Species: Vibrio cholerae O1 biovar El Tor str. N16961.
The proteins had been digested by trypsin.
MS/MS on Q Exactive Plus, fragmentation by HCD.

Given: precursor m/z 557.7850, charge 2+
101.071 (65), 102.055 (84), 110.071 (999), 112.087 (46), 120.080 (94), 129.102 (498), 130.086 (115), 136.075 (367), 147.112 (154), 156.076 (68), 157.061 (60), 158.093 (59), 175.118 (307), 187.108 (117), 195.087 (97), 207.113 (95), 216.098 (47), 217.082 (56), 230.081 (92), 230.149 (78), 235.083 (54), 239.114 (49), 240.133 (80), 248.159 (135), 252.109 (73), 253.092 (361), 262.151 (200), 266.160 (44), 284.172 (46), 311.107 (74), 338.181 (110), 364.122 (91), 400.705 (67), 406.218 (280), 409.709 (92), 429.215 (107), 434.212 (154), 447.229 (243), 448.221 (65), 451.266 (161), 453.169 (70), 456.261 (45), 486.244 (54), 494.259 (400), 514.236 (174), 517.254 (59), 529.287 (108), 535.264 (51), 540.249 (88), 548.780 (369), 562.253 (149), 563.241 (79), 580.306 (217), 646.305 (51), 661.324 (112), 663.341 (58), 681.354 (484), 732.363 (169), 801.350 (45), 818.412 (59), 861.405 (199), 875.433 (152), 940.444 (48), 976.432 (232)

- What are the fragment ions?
  175.118 = y1 +R; 338.181 = y2 +Y; 451.266 = y3 +L; 580.306 = y4 +E; 681.354 = y5 +T; 818.412 = y6 +H; 409.709 = y6²⁺; 875.433 = y7 +G; 240.133 = b2 +[-17.0265]-QK; 434.212 = b4 +GH; 535.264 = b5 +T; 940.444 = b8 +ELY; 158.093 = y1-NH3; 663.341 = y5-H2O; 400.705 = y6-H2O²⁺; 429.215 = y7-H2O²⁺; 517.254 = b5-H2O; 406.218 = a4; 548.780 = precursor-H2O²⁺; 195.087 = internal GH; 239.114 = internal HT; 101.071 = immonium Q; 102.055 = immonium E; 110.071 = immonium H; 112.087 = immonium R-NH3; 136.075 = immonium Y

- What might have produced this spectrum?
  [-17.0265]-QKGHTELYR
How sure: 99%

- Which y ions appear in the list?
  y1, y2, y3, y4, y5, y6 and y7.

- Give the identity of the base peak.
  At m/z 110.071: immonium H, corresponding to the immonium ion of histidine.

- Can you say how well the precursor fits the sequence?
  Referenced to the computed m/z of 557.7856, the error is -1.1 ppm.

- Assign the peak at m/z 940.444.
  The annotation at m/z 940.444 is b8, which stands for the first 8 residues (QKGHTELY), charge 1+.